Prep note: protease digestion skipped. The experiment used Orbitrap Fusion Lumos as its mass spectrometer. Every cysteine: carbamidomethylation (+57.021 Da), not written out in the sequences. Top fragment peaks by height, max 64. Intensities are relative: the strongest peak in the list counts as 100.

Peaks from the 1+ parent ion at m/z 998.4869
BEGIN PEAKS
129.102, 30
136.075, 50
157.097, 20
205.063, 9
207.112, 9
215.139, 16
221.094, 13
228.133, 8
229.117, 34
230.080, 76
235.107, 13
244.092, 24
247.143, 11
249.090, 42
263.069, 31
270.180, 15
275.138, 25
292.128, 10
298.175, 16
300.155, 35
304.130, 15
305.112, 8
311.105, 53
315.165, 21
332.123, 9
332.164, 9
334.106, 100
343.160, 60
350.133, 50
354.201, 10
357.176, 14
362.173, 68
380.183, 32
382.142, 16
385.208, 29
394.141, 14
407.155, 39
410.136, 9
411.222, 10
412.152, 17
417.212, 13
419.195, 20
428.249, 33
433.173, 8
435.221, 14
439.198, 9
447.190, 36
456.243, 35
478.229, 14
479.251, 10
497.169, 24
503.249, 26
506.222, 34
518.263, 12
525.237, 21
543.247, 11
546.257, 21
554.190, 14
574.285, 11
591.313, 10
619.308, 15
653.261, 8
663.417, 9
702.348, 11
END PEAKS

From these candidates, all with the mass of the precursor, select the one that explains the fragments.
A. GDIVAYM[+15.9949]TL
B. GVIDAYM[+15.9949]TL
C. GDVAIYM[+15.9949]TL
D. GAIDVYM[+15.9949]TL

B - GVIDAYM[+15.9949]TL. Matched b and y ions per candidate: 5 for A, 7 for B, 5 for C and 5 for D.

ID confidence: 0.99
Assignments: a2 at 129.102, imm. Y at 136.075, b2 at 157.097, y2-H2O at 215.139, b3 at 270.180, y3-H2O at 362.173, y3 at 380.183, b4 at 385.208, a5 at 428.249, b5 at 456.243, y4-CH4SO at 479.251, y4-H2O at 525.237, y4 at 543.247, a6 at 591.313, b6 at 619.308, b7-CH4SO at 702.348